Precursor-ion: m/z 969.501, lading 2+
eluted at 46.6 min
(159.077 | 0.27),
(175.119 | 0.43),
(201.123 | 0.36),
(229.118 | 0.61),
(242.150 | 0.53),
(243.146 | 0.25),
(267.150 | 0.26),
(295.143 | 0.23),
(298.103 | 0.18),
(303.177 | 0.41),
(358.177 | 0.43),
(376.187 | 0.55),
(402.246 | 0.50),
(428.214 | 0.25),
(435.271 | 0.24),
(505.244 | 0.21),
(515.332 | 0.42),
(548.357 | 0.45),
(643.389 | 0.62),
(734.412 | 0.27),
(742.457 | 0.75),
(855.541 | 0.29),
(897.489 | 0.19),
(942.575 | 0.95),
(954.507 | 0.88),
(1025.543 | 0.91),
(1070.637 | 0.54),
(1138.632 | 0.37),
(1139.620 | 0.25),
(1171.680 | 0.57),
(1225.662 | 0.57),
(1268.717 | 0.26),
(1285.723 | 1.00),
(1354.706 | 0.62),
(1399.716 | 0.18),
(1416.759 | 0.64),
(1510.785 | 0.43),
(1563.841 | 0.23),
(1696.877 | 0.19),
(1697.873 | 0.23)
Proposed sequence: IQE[Carbamidomethyl]GVESLAGYADIFLR (fair)
What each peak is: y9 (1025.543), y8 (954.507), y12 (1354.706), y11 (1225.662), internal-DIF (376.187), b2 (242.150), y4 (548.357), y1 (175.119), y14 (1510.785), y10 (1138.632), y6 (734.412), b3 (428.214), y3 (435.271), y15 M+1 (1697.873), y7 (897.489), y15 (1696.877)

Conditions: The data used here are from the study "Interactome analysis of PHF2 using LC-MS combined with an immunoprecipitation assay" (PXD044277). Organism of origin: Homo sapiens. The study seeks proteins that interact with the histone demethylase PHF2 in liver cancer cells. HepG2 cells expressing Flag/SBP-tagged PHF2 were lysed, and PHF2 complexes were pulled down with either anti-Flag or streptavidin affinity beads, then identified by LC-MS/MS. Sample conditions: strain: HepG2; material: cells; genotype: overexpression of Flag/SBP-tagged PHF2; extract: streptavidin affinity pull-down; treatment: bait: Flag/SBP-PHF2. Enzyme used for proteolysis: trypsin. Tandem mass spectra were obtained on Q Exactive by means of HCD fragmentation.